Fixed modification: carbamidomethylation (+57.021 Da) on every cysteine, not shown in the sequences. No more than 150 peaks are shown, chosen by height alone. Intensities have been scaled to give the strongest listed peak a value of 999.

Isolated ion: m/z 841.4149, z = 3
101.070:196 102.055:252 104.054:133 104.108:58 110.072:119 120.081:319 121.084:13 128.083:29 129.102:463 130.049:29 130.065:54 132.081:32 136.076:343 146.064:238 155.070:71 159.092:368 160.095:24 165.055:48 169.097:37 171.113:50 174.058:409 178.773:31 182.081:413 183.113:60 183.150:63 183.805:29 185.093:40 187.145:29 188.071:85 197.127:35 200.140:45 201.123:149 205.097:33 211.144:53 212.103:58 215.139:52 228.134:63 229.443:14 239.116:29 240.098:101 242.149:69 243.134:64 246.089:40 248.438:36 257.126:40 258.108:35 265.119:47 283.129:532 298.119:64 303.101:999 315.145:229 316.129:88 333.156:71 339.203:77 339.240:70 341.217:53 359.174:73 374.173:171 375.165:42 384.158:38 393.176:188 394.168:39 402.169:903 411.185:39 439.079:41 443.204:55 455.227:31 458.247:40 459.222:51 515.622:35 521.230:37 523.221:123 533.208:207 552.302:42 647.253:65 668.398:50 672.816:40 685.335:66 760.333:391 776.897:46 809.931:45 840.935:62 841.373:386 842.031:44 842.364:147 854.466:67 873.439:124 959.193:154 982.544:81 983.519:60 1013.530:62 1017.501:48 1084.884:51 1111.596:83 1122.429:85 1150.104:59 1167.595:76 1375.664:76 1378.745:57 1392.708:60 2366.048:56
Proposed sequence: [Acetyl]-MEVMNLIEQPIKVTEWQQTY
Conf.: 99%
Lower-ranked matches: n/a
PTMs: acetylation on the N-terminus
Formula: C113H176N26O35S2
Calculated mass: 2521.2233 Da
Precursor mass error: -0.2 ppm
Share of listed intensity explained: 65%
Cleavages seen: 10 of 19
Protein: Junction plakoglobin (Jup, Q02257)
Residues: 1-20
Order taken from the database: I7-Q9, P10-Q17
Peak assignments: 101.070 -> Q immonium; 102.055 -> E immonium; 104.054 -> M immonium; 136.076 -> Y immonium; 146.064 -> a1; 159.092 -> W immonium; 160.095 -> W immonium 13C; 174.058 -> b1; 182.081 -> y1; 183.113 -> internal VT-H2O; 183.150 -> internal PI-CO; 200.140 -> internal NL-CO; 201.123 -> internal VT; 211.144 -> internal PI; 215.139 -> internal IE-CO; 228.134 -> internal NL; 240.098 -> internal EQ-H2O; 243.134 -> internal IE; 246.089 -> internal MN; 257.126 -> internal QQ; 258.108 -> internal EQ; 265.119 -> y2-H2O; 283.129 -> y2; 298.119 -> internal EW-H2O; 303.101 -> b2; 315.145 -> internal WQ; 316.129 -> internal EW; 339.203 -> internal QPI; 339.240 -> internal PIK; 341.217 -> internal NLI; 359.174 -> internal MNL; 374.173 -> a3; 384.158 -> b3-H2O; 393.176 -> y3-H2O; 402.169 -> b3; 411.185 -> y3; 443.204 -> internal WQQ; 521.230 -> y4-H2O; 533.208 -> b4; 647.253 -> b5; 668.398 -> internal PIKVTE; 760.333 -> b6; 873.439 -> y14-NH3^2; 1392.708 -> y11

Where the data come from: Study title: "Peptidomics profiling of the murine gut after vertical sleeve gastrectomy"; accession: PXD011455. The material is from Mus musculus. Sample details: extract: 80% acetonitrile supernatant, HLB solid phase extraction, reduced and alkylated peptides. Peptides analyzed as is, no protease digest. Instrument: Q Exactive.